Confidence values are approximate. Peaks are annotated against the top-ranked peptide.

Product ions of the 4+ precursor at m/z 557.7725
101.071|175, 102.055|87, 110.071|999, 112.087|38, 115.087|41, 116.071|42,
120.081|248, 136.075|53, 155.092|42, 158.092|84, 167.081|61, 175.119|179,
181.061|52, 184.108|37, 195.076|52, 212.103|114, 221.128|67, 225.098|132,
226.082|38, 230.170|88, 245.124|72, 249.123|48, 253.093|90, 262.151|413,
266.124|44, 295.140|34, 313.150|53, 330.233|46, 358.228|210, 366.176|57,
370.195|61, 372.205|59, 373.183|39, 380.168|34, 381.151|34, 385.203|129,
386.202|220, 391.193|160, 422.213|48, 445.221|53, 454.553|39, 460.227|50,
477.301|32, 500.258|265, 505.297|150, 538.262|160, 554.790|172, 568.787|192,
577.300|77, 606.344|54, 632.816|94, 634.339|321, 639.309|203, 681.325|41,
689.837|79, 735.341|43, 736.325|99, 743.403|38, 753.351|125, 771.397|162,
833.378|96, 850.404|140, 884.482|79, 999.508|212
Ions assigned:
- 175.119: y1
- 262.151: y2
- 391.193: y3
- 538.262: y4
- 639.309: y5
- 753.351: y6
- 850.404: y7
- 358.228: b1
- 505.297: b2
- 634.339: b3
- 771.397: b4
- 386.202: b4++
- 884.482: b5
- 999.508: b6
- 500.258: b6++
- 568.787: b7++
- 632.816: b8++
- 422.213: b8+++
- 689.837: b9++
- 460.227: b9+++
- 158.092: y1-NH3
- 245.124: y2-NH3
- 373.183: y3-H2O
- 735.341: y6-H2O
- 736.325: y6-NH3
- 833.378: y7-NH3
- 681.325: b9-NH3++
- 330.233: a1
- 477.301: a2
- 606.344: a3
- 743.403: a4
- 184.108: internal NP-CO
- 212.103: internal NP
- 221.128: internal TF-CO
- 225.098: internal N(deam)H-CO
- 249.123: internal TF
- 253.093: internal N(deam)H
- 266.124: internal HQ
- 295.140: internal PNT-H2O
- 313.150: internal PNT
- 366.176: internal HLN(deam)
- 380.168: internal HQN
- 381.151: internal N(deam)HQ
- 101.071: imm Q
- 102.055: imm E
- 110.071: imm H
- 112.087: imm R-NH3
- 120.081: imm F
- 230.170: whole tag
Proposed sequence: (tmt)-QFEHLN(deam)HQNPNTFESR
Certainty: firm
Close rivals: nothing close
Formula: C94[13C]4H143N28[15N]O31
Calculated mass: 2227.0609 Da
Share of listed intensity explained: 87%
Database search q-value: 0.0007
Protein's organism: Mus musculus
Precursor neutral mass: 2227.061 Da

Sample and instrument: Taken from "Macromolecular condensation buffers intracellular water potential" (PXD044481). This one is from Mus musculus. Conditions of this sample: material: primary lung fibroblasts; tmt channels: control, hypoosmotic, hyperosmotic, low temperature, high temperature (duplicates) mixed in one run. Proteolysis: trypsin. Instrument = Q Exactive; fragmentation = HCD.